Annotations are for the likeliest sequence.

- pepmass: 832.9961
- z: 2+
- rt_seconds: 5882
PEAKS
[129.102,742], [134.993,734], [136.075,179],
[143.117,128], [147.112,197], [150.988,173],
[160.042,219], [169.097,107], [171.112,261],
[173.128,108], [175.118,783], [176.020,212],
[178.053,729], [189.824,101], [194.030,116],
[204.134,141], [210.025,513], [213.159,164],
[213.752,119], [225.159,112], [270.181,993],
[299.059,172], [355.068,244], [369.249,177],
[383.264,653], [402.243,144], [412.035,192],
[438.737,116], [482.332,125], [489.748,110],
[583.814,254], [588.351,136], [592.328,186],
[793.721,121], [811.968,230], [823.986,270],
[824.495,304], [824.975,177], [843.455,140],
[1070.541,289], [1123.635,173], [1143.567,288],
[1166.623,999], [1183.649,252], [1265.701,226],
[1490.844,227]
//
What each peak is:
175.118 y1
402.243 y3
843.455 y7
1183.649 y10
592.328 y10^2
171.112 b2
270.181 b3
383.264 b4
482.332 b5
1166.623 y10-NH3
583.814 y10-NH3^2
1265.701 y11-NH3
143.117 a2
823.986 prec-H2O^2
213.159 int. LV
824.495 prec-H2O^2 13C
Potential peptides:
1. GLVLVPSRELAQQVR 99%
Formula: C73H129N23O21 | Bond coverage: 7 of 14 | From protein: Probable ATP-dependent RNA helicase DDX28 (DDX28, Q9NUL7) | Species: Homo sapiens | Stretches of unproven order: G1-L2, P6-R8, E9-Q12, Q13-V14

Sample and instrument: Organisms in this study: Homo sapiens and Mus musculus. Digest: trypsin. Instrument | Q Exactive.